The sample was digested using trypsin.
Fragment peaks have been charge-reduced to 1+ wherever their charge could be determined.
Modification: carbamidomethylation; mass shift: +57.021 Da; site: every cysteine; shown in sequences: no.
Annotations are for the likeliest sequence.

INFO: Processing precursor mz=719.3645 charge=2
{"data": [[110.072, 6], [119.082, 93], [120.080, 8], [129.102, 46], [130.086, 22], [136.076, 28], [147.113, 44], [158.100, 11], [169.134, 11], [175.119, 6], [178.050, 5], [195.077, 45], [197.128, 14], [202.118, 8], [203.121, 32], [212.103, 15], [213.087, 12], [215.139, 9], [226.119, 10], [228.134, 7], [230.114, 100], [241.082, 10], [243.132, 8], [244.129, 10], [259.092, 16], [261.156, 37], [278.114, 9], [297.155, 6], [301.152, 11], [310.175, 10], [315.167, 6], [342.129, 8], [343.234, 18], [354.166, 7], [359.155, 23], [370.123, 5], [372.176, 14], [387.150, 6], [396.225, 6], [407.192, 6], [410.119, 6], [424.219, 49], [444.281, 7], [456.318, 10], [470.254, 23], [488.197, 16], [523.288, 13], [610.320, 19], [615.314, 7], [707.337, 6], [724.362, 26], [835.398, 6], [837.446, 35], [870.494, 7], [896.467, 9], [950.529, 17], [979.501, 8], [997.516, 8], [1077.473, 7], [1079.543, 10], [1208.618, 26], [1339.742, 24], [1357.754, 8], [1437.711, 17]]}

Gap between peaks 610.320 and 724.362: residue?
The gap is 114.042, which matches asparagine (N), residue mass 114.043.

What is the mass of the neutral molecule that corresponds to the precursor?
1436.714 Da = 2 × (m/z − 1.00728).

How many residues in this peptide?
Number of residues: 12.

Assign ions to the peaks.
| m/z | ion |
|---|---|
| 147.11 | y1 |
| 261.16 | y2 |
| 424.22 | y3 |
| 523.29 | y4 |
| 610.32 | y5 |
| 724.36 | y6 |
| 837.45 | y7 |
| 950.53 | y8 |
| 1208.62 | y10 |
| 230.11 | b2 |
| 359.16 | b3 |
| 488.20 | b4 |
| 129.10 | y1-H2O |
| 130.09 | y1-NH3 |
| 244.13 | y2-NH3 |
| 407.19 | y3-NH3 |
| 707.34 | y6-NH3 |
| 212.10 | b2-H2O |
| 213.09 | b2-NH3 |
| 342.13 | b3-NH3 |
| 202.12 | a2 |
| 215.14 | int EI-CO |
| 228.13 | int LN |
| 241.08 | int EE-H2O |
| 243.13 | int EI |
| 259.09 | int EE |
| 278.11 | int YN |
| 297.16 | int LNS-H2O |
| 301.15 | int NSV |
| 315.17 | int LNS |
| 354.17 | int EEI-H2O |
| 372.18 | int EEI |
| 387.15 | int QEE |
| 136.08 | imm(Y) |

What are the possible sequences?
1) TQEEILNSVYNK, 99%